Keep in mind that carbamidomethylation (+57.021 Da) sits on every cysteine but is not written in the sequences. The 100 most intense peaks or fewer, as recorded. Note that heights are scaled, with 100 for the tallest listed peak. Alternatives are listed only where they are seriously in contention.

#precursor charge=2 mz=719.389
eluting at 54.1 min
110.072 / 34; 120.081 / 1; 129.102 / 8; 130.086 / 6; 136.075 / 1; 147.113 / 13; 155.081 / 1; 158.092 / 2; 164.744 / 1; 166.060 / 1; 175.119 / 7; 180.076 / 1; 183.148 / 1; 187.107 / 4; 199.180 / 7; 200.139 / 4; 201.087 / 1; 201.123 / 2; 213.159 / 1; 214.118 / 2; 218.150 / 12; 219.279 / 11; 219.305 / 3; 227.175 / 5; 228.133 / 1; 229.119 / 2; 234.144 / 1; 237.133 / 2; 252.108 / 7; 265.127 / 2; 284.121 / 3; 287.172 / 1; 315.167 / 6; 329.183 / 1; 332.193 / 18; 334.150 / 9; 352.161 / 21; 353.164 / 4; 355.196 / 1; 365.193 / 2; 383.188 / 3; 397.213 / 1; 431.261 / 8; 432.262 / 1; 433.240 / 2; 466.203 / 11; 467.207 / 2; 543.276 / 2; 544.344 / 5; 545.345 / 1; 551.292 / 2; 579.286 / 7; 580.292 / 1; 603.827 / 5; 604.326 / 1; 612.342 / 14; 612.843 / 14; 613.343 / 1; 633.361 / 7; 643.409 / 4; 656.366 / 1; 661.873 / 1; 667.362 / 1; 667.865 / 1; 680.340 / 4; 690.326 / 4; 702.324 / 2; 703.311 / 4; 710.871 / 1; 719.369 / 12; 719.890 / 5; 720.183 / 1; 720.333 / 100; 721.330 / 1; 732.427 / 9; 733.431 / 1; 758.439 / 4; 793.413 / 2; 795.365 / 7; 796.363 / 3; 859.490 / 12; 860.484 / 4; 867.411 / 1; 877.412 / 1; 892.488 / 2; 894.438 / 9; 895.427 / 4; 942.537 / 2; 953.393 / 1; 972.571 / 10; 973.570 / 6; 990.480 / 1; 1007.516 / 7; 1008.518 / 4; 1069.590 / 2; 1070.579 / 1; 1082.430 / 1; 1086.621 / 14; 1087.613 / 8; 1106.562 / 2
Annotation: imm H at 110.072; y1-H2O at 129.102; y1-NH3 at 130.086; y1 at 147.113; a2 at 187.107; y2-H2O at 200.139; y2-NH3 at 201.123; internal-VL at 213.159; internal-VN at 214.118; y2 at 218.150; internal-NL at 228.133; internal-VH at 237.133; internal-HN at 252.108; y3-NH3 at 315.167; internal-NLT at 329.183; y3 at 332.193; b3-H2O at 334.150; b3 at 352.161; b3 M+1 at 353.164; internal-HNL at 365.193; y4 at 431.261; y4 M+1 at 432.262; b4 at 466.203; b4 M+1 at 467.207; y5 at 544.344; y5 M+1 at 545.345; a5 at 551.292; b5 at 579.286; b5 M+1 at 580.292; y11-NH3++ at 603.827; y11-NH3++ M+1 at 604.326; y11++ at 612.342; y11++ M+1 at 612.843; y11++ M+2 at 613.343; y6 at 643.409; y12++ at 661.873; b6 at 680.340; precursor-NH3++ at 710.871; y7 at 758.439; b7 at 795.365; b7 M+1 at 796.363; y8 at 859.490; b8-NH3 at 877.412; b8 at 894.438; y9 at 972.571; y9 M+1 at 973.570; b9-NH3 at 990.480; b9 at 1007.516; b9 M+1 at 1008.518; y10-NH3 at 1069.590; y10 at 1086.621
Candidate sequences: {"DVHNLTDVLVNAK": "99%"}
Modifications: none | Formula: C62H104N18O21 | Calculated monoisotopic mass: 1436.7623 Da | Backbone bonds with an ion: 12 of 12 | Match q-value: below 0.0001 | Protein's organism: Drosophila melanogaster | Measured neutral mass: 1436.763 Da

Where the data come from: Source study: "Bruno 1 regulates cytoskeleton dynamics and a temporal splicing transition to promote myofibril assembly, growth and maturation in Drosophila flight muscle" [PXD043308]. The analysed material came from Drosophila melanogaster. Conditions of this sample: material: flight muscle. Digestion protease: trypsin. These are HCD spectra acquired on Q Exactive HF.